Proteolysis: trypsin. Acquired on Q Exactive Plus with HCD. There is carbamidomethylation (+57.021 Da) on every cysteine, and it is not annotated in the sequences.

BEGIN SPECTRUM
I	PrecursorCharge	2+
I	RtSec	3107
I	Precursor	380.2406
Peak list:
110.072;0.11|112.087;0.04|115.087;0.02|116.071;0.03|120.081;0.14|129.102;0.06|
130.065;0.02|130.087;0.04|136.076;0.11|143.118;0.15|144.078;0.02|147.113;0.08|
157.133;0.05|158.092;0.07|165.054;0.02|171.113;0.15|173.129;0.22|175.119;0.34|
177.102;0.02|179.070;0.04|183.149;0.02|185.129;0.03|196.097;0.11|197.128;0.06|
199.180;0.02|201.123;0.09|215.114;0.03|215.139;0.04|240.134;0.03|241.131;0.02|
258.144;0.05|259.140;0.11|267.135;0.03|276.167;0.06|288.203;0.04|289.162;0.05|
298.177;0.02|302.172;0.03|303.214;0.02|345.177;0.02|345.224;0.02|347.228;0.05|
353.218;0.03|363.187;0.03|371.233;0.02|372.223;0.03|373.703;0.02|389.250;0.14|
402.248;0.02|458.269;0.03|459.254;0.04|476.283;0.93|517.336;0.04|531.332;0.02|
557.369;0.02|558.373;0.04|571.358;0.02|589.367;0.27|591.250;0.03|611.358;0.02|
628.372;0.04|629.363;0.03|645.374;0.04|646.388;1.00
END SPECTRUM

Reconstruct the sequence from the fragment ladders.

The precursor m/z of 380.2406 at charge 2+ translates to a neutral mass of 758.467 Da.

Reading from the C-terminal end, the y series starts at water plus a proton (19.018):
y1 175.119: +156.101 = R
y2 276.167: +101.048 = T
y3 389.250: +113.083 = L/I
y4 476.283: +87.033 = S
y5 589.367: +113.084 = L/I
y6 646.388: +57.021 = G
Delta mass, final y ion to intact peptide (MH+): 113.09 = L/I

b ladder as read from the N-terminus, with a proton (1.007) as the base:
b2 171.113: +170.106 = possibly A + V, or G + L/I
b4 371.233: +200.120 = possibly L/I + S, or T + V
Delta mass, final b ion to full peptide (MH+ minus water): 370.23 = an unresolved gap

It matches LGISLTR, which is 758.465 Da by calculation. Note that the steps do not separate L from I.

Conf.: 90%
Other candidates: IGISLTR (prob. 5%)
Fragment matches (first sequence): y1 +R at 175.12 | y2 +T at 276.17 | y3 +L at 389.25 | y4 +S at 476.28 | y5 +I at 589.37 | y6 +G at 646.39 | b2 +LG at 171.11 | b4 +IS at 371.23 | y1-NH3 at 158.09 | y2-NH3 at 259.14 | y3-NH3 at 372.22 | y4-H2O at 458.27 | y4-NH3 at 459.25 | y5-H2O at 571.36 | y6-H2O at 628.37 | y6-NH3 at 629.36 | b4-H2O at 353.22 | a2 at 143.12 | int IS-CO at 173.13 | int LT-H2O at 197.13 | int IS at 201.12 | int LT at 215.14 | int GIS-H2O at 240.13 | int GIS at 258.14 | int SLT at 302.17 | Imm-R-NH3 at 112.09